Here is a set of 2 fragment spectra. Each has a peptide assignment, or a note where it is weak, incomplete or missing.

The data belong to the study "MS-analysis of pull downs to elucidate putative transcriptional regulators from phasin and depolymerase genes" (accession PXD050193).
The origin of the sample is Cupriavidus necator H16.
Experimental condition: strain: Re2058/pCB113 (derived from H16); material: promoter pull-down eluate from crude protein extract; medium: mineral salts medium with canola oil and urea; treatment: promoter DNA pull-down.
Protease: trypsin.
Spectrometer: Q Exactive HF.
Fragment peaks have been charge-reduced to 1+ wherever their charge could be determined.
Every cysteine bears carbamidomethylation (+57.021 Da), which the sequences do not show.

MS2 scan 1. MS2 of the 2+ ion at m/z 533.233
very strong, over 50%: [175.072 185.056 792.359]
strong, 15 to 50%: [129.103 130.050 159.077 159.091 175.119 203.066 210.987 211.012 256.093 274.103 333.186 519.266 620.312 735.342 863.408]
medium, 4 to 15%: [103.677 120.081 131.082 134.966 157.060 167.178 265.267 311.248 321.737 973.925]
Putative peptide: DSAGN[Deamidated]TWTGR
Reliability: 0.99
Intensity explained: 68%
Neutral mass: 1064.451 Da
What each peak is: 131.082 -> internal SA-CO; 159.077 -> internal SA; 159.091 -> imm. W; 175.072 -> a2; 175.119 -> y1; 185.056 -> b2-H2O; 203.066 -> b2; 256.093 -> b3-H2O; 274.103 -> b3; 333.186 -> y3; 519.266 -> y4; 620.312 -> y5; 735.342 -> y6; 792.359 -> y7; 863.408 -> y8

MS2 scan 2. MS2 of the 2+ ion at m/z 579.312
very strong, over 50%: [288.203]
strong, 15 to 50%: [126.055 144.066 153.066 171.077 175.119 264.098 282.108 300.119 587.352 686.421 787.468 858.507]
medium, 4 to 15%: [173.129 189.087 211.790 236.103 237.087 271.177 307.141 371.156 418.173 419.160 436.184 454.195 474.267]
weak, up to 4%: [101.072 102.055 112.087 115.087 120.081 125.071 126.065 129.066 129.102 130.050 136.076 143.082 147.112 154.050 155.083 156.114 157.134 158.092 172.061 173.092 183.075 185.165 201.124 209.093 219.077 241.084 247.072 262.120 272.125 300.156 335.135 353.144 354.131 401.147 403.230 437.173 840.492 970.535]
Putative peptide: [Acetyl]-EQATVIADIR
Reliability: 0.80
Neutral mass: 1156.609 Da
What each peak is: 101.072 -> imm. Q; 102.055 -> imm. E; 112.087 -> imm. R-NH3; 144.066 -> a1; 155.083 -> internal AT-H2O; 158.092 -> y1-NH3; 172.061 -> b1; 173.092 -> internal AT; 173.129 -> internal TV-CO; 175.119 -> y1; 201.124 -> internal TV; 271.177 -> y2-NH3; 272.125 -> a2; 282.108 -> b2-H2O; 288.203 -> y2; 300.119 -> b2; 300.156 -> internal IAD; 353.144 -> b3-H2O; 354.131 -> b3-NH3; 371.156 -> b3; 403.230 -> y3; 454.195 -> b4-H2O; 474.267 -> y4; 587.352 -> y5; 686.421 -> y6; 787.468 -> y7; 840.492 -> y8-H2O; 858.507 -> y8